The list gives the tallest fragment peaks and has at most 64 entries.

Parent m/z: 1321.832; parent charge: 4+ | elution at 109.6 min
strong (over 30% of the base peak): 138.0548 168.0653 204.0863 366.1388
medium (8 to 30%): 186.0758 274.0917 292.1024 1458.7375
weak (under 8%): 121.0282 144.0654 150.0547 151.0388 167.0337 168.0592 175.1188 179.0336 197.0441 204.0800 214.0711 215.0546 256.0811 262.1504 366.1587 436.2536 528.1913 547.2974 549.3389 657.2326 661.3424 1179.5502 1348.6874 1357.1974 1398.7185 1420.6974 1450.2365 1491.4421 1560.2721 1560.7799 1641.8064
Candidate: (tmtpro)-MLN(HexNAc5Hex6NeuAc2)TSSLLEQLNEQFNWVSR as its M+1 isotope
Chance of being right: 0.90
Modifications: a TMTpro tag on the N-terminus and an N-glycan of composition HexNAc5Hex6NeuAc2 on N3
Chemical formula: C211[13C]7H349N37[15N]2O108S
Monoisotopic mass: 5282.2912 Da
Bond coverage: 8 of 19
Protein: Clusterin (CLU, P10909)
Residues: 352-371
Species: Homo sapiens
Neutral mass: 5283.299 Da (M+1 peak)
Annotation: 175.1188 [y(1) +R], 262.1504 [y(2) +S], 547.2974 [y(4) +WV], 661.3424 [y(5) +N], 1179.5502 [y(9)], 1420.6974 [y(11) +QL], 436.2536 [b(1) +(tmtpro)-M], 549.3389 [b(2) +L], 138.0548 [ox HexNAc fragment], 144.0654 [ox HexNAc fragment], 168.0653 [ox HexNAc-2H2O], 186.0758 [ox HexNAc-H2O], 204.0863 [ox HexNAc], 274.0917 [ox NeuAc-H2O], 292.1024 [ox NeuAc], 366.1388 [ox HexHexNAc], 528.1913 [ox Hex2HexNAc], 657.2326 [ox HexHexNAcNeuAc], 1357.1974 [Y0^2], 1458.7375 [Y1^2], 1560.2721 [Y2^2], 1560.7799 [Y2^2 isotope]

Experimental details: The sample analysed here came from Homo sapiens. Cleaved with trypsin. MS2 spectra: HCD, acquired on Orbitrap Exploris 480.